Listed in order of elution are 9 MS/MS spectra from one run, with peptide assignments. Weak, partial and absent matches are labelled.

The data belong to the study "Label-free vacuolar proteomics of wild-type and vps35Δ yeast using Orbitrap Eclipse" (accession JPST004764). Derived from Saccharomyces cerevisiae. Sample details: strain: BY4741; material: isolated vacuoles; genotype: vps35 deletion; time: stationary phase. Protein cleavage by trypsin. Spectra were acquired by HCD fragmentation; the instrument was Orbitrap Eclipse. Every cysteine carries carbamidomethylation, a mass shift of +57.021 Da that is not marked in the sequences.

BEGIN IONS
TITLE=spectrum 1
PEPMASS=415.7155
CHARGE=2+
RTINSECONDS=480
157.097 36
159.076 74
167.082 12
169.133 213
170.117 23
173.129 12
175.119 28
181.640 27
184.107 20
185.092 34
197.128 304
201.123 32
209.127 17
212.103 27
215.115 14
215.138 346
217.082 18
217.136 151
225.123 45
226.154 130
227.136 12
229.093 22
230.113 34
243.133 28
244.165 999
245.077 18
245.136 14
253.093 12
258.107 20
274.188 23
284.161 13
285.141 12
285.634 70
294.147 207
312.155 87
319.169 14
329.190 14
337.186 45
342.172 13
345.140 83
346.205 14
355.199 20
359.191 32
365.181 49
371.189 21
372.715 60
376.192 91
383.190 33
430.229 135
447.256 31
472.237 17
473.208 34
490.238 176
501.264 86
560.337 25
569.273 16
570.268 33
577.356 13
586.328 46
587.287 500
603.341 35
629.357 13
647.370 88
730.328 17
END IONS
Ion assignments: 212.103 [internal-SAA-18], 215.138 [a2], 225.123 [b2-18], 226.154 [y2-18], 227.136 [y2-17], 230.113 [internal-SAA], 243.133 [b2], 244.165 [y2], 258.107 [internal-AAD], 312.155 [b3-18], 345.140 [internal-SAAD], 359.191 [y3], 383.190 [b4-18], 430.229 [y4], 472.237 [b5], 501.264 [y5]
Match: EISAADPK - 0.85
Calculated mass: 829.4181 Da | Share of listed intensity explained: 43% | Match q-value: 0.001 | Protein's organism: Saccharomyces cerevisiae
Looks chimeric with: LMPNGGSR [z=2] - 175.119 [y1], 319.169 [y3], 376.192 [y4], 490.238 [y5], 570.268 [b6], 587.287 [y6]

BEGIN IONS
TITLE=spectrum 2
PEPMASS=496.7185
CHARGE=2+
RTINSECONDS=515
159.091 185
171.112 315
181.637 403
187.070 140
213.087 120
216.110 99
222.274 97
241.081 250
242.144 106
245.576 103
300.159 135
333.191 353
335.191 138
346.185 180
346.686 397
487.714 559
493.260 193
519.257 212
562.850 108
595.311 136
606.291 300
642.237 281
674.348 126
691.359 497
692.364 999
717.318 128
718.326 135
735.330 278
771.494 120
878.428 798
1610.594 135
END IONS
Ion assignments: 159.091 [Imm-W], 241.081 [b2-17], 333.191 [y2], 487.714 [p-18^2+], 519.257 [y4], 606.291 [y5], 642.237 [b6-18], 717.318 [y6-18], 735.330 [y6]
Match: QEESGEWK - 0.95
Calculated mass: 991.4247 Da | Share of listed intensity explained: 32% | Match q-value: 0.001 | Protein's organism: Saccharomyces cerevisiae

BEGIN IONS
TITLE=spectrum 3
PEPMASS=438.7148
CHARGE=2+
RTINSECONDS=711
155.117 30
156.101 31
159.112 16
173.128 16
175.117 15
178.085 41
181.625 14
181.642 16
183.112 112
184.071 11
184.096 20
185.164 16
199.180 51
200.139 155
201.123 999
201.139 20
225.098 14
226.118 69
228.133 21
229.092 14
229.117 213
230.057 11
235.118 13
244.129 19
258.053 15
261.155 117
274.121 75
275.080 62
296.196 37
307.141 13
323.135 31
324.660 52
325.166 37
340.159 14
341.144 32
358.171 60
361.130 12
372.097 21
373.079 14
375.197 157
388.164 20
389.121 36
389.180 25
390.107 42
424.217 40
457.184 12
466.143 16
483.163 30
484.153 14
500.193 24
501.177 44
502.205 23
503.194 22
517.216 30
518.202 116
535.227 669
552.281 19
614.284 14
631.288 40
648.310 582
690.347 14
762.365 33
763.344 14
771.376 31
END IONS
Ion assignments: 201.123 [a2], 229.092 [internal-NN], 229.117 [b2], 244.129 [y2-17], 261.155 [y2], 274.121 [internal-IC], 275.080 [internal-CN], 324.660 [y5^2+], 358.171 [y3-17], 375.197 [y3], 388.164 [internal-ICN], 389.121 [internal-CNN], 502.205 [internal-ICNN], 517.216 [y4-18], 518.202 [y4-17], 535.227 [y4], 631.288 [y5-17], 648.310 [y5]
Match: DLICNNK - 0.60

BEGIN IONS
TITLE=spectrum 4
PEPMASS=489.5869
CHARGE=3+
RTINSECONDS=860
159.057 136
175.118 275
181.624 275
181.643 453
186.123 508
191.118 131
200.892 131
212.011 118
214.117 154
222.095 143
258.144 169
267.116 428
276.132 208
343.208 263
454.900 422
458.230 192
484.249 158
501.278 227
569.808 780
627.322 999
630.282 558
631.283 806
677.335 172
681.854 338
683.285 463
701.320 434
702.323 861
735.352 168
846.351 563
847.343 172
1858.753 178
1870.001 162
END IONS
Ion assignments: 175.118 [y1], 186.123 [a2], 214.117 [b2], 501.278 [y8^2+], 569.808 [y9^2+], 627.322 [y10^2+]
Match: NVDHDRPPVYVR - 0.90
Calculated mass: 1465.7426 Da | Share of listed intensity explained: 27% | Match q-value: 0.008 | Protein's organism: Saccharomyces cerevisiae

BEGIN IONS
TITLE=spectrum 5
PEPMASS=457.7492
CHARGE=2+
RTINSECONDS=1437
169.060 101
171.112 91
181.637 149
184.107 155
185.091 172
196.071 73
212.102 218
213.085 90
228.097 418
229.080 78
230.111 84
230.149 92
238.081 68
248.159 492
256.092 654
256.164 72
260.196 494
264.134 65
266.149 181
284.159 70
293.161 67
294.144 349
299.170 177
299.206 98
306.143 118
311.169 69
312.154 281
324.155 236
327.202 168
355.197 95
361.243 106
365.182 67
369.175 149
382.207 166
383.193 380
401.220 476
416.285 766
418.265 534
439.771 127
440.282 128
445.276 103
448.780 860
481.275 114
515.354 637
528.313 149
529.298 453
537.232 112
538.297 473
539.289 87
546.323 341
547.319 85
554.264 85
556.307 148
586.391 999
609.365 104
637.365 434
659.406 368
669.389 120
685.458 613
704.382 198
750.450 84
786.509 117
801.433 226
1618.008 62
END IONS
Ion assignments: 213.085 [a2], 260.196 [y2], 361.243 [y3], 369.175 [b3], 528.313 [y5-18], 529.298 [y5-17], 537.232 [b5-17], 546.323 [y5]
Match: (pyro)-QEKNATIK - 0.30

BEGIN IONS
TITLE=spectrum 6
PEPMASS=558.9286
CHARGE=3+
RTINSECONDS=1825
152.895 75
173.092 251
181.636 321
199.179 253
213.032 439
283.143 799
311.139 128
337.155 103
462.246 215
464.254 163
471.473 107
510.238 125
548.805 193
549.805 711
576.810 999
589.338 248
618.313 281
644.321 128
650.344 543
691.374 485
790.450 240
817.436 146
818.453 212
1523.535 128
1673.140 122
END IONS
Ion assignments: no assignments
Match: not identified

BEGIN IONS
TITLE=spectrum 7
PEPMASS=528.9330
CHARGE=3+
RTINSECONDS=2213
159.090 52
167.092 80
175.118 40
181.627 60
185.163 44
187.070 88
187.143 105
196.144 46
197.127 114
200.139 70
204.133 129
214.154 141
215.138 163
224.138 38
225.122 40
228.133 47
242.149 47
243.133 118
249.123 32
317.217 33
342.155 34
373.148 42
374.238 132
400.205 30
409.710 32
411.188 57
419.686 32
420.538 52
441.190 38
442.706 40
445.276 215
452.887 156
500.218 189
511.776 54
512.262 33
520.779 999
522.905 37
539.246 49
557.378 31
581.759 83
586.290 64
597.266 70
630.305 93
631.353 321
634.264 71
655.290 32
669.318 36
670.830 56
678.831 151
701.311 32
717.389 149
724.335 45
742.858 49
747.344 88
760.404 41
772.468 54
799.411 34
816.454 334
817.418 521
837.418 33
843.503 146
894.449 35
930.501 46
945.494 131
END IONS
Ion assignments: no assignments
Match: unassigned

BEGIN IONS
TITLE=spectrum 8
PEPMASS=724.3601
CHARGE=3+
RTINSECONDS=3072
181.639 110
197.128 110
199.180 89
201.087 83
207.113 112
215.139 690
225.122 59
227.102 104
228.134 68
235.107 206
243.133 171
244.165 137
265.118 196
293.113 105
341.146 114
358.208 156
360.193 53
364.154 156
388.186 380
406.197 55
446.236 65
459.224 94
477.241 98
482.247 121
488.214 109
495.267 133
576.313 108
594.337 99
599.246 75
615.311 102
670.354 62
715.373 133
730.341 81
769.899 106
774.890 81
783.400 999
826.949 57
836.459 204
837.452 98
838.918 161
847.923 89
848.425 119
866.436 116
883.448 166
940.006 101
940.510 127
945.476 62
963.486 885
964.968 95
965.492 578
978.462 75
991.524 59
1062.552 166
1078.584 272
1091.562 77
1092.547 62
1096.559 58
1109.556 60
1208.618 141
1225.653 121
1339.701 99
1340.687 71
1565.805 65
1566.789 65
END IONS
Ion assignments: no assignments
Match: unknown

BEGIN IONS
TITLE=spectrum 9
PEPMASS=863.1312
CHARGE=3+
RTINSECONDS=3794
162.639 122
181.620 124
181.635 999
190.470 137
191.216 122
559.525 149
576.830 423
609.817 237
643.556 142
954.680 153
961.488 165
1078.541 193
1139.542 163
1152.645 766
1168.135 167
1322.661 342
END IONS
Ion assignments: 576.830 [y10^2+], 1078.541 [b10], 1152.645 [y10], 1322.661 [b12]
Match: LAHISPMVNDLMIPPELIDDIIK - 0.60